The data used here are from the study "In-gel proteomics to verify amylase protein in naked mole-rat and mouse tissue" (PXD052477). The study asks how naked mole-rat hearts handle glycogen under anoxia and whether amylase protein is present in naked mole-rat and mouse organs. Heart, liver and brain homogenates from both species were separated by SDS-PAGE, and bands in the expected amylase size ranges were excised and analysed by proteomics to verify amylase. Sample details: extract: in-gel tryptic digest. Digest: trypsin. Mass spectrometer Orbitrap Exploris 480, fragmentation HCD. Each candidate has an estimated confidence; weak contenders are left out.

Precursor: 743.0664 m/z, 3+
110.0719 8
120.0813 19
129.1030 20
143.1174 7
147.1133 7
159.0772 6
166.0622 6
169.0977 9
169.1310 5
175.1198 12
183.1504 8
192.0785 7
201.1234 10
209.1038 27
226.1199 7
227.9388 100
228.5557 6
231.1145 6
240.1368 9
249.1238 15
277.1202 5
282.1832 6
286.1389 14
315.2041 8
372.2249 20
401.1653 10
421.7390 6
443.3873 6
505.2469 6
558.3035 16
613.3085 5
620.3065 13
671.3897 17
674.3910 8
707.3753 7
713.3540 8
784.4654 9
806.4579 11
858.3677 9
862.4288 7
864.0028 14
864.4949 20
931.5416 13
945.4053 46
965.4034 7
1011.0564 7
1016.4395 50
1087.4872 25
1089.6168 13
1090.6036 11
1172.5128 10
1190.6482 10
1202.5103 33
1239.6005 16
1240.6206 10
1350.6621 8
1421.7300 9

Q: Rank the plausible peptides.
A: AHGVDKVVAC[Carbamidomethyl]TSAFLLWGPAK, probability 99%

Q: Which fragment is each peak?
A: 110.0719 = imm. H | 120.0813 = imm. F | 129.1030 = y1-H2O | 147.1133 = y1 | 201.1234 = y2-NH3 | 209.1038 = b2 | 226.1199 = int. GPA | 315.2041 = y3 | 372.2249 = y4 | 558.3035 = y5 | 613.3085 = b12++ | 671.3897 = y6 | 707.3753 = b7 | 713.3540 = b14-H2O++ | 784.4654 = y7 | 806.4579 = b8 | 931.5416 = y8 | 1089.6168 = y10 | 1190.6482 = y11 | 1421.7300 = y13

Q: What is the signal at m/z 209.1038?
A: m/z 209.1038, ion b2, the first 2 residues (AH), charge 1+.

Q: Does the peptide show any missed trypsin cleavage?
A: Yes, 1; the enzyme did not cut after K6.

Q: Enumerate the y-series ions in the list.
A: y1, y3, y4, y5, y6, y7, y8, y10, y11 and y13.